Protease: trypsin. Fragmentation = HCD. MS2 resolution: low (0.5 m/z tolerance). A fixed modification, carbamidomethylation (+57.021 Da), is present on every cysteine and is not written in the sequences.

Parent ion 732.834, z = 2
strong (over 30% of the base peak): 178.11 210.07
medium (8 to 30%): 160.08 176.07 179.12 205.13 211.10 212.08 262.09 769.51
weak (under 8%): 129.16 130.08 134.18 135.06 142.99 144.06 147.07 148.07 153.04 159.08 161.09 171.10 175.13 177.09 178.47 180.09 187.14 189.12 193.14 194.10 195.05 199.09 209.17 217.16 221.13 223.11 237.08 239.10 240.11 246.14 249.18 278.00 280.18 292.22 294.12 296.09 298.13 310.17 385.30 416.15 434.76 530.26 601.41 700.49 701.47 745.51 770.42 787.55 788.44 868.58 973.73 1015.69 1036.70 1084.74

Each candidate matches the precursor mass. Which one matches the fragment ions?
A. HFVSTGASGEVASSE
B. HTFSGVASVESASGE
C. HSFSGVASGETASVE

Choice B (HTFSGVASVESASGE).

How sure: 99%
Peak labels:
- y1, 148.07
- y2-H2O, 187.14
- y2, 205.13
- b2-H2O, 221.13
- b2, 239.10
- y3, 292.22
- b5, 530.26
- a6, 601.41
- b7, 700.49
- b7 isotope, 701.47
- b8-H2O, 769.51
- b8-H2O isotope, 770.42
- b8, 787.55
- b8 isotope, 788.44
- b9-H2O, 868.58
- b10, 1015.69